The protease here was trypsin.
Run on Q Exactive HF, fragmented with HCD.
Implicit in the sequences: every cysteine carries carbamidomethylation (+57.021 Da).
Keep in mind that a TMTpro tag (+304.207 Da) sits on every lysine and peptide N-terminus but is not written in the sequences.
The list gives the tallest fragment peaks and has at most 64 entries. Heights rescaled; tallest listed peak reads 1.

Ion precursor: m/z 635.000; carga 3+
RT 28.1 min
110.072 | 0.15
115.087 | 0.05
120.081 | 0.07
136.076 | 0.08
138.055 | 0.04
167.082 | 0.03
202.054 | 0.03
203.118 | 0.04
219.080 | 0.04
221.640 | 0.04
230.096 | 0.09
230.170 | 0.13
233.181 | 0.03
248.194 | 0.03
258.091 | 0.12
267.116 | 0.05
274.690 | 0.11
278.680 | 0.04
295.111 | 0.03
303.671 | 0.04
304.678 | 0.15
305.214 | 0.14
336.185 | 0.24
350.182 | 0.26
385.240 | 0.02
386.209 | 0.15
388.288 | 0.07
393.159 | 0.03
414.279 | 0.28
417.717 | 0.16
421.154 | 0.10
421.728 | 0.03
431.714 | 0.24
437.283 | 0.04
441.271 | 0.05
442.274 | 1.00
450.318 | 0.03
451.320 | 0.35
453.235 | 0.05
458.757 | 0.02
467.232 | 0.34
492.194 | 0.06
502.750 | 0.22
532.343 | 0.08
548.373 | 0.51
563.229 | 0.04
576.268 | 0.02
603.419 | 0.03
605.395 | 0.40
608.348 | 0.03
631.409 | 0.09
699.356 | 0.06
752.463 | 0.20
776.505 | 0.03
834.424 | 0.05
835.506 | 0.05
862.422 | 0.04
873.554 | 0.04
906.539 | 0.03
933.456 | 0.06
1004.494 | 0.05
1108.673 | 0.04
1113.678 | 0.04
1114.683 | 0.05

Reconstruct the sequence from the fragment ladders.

With m/z 635.000 and charge 3+, the precursor has a neutral mass of 1901.978 Da.

y series read C-terminus first; origin at water plus a proton (19.018):
y1 451.320: +432.302 = K(+304.21)
y2 548.373: +97.053 = P
y3 605.395: +57.022 = G
y4 752.463: +147.068 = F
From the end of the y ladder to the whole peptide (MH+): 1150.52 = a gap that this step does not resolve

b ions, from the N-terminus, starting at a proton (1.007):
b1 442.274: +441.267 = H with the terminal +304.21
b3 699.356: +257.082 = a gap that may be C(+57.02) + P, or E + Q (this step gives no order)
b4 862.422: +163.066 = Y
b5 933.456: +71.034 = A
b6 1004.494: +71.038 = A

From b 1004.494, y 752.463 and the neutral mass: 147.04 = M(+15.99)

Result: H[gap 257.082]YAAM[+15.9949]FGPK, incomplete where a mass is shown.

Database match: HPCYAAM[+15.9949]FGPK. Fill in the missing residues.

257.082: PC[+57.0215], 257.083 by calculation
Total: 1901.978 Da calculated, 1901.978 Da from the precursor.

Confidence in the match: very high, 99%
Ions assigned:
110.07  immonium H
120.08  immonium F
136.08  immonium Y
219.08  int AM[+15.9949]
221.64  b1(2+)
230.10  int PC-28
258.09  int PC
267.12  int M[+15.9949]F-28
274.69  y2(2+)
295.11  int M[+15.9949]F
305.21  intact tag
350.18  b3(2+)
414.28  a1
421.15  int PCY
431.71  b4(2+)
442.27  b1
451.32  y1
467.23  b5(2+)
492.19  int PCYA
502.75  b6(2+)
548.37  y2
563.23  int PCYAA
576.27  b7(2+)
605.40  y3
699.36  b3
752.46  y4
834.42  a4
835.51  y5-64
862.42  b4
906.54  y6-64
933.46  b5
1004.49  b6